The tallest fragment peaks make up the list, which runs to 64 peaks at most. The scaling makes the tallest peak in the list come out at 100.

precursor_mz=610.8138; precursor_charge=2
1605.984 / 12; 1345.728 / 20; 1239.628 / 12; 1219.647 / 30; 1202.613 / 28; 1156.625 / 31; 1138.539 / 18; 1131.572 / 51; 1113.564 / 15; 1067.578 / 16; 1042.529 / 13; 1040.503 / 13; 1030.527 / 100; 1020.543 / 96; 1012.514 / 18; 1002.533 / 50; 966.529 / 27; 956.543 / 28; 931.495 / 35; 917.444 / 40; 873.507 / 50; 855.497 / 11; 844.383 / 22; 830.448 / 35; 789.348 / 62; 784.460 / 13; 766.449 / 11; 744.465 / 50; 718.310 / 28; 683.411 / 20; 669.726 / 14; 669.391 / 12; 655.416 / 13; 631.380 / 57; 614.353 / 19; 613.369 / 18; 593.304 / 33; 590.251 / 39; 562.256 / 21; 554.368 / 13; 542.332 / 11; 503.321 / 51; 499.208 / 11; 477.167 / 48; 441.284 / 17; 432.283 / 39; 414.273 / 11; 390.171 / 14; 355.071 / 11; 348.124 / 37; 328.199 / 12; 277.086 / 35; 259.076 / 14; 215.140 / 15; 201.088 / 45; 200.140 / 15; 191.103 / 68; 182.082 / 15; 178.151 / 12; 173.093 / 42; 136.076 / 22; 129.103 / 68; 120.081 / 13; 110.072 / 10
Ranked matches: {"AEM[Oxidation]ELQAKLTA": "99%"}
PTMs: oxidation on M3
Formula: C51H89N13O19S
Monoisotopic mass: 1219.6118 Da
Cleavages seen: 9 of 10
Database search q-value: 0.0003
Taxon: Homo sapiens
Order taken from the database: A1-E2
Peak identities:
173.093	a(2)
191.103	y(2)
200.140	int AK
201.088	b(2)
215.140	int LT
259.076	int EM[Oxidation]-H2O
277.086	int EM[Oxidation]
328.199	int QAK
348.124	b(3)
390.171	int M[Oxidation]EL
414.273	y(4)-H2O
432.283	y(4)
441.284	int LQAK
477.167	b(4)
503.321	y(5)
562.256	a(5)
590.251	b(5)
613.369	y(6)-H2O
614.353	y(6)-NH3
631.380	y(6)
718.310	b(6)
744.465	y(7)
789.348	b(7)
855.497	y(8)-H2O
873.507	y(8)
917.444	b(8)
956.543	y(9)-CH4SO
966.529	b(9)-CH4SO
1002.533	y(9)-H2O
1012.514	b(9)-H2O
1020.543	y(9)
1030.527	b(9)
1067.578	b(10)-CH4SO
1113.564	b(10)-H2O
1131.572	b(10)

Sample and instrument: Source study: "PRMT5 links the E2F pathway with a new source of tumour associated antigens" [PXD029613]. Taxon: Homo sapiens. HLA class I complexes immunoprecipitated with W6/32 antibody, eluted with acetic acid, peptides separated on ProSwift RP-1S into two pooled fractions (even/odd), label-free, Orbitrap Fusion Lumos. The sample: strain: HCT116; material: colon cancer cells. The peptides were measured without protease digestion. The mass spectrometer was Orbitrap Fusion Lumos.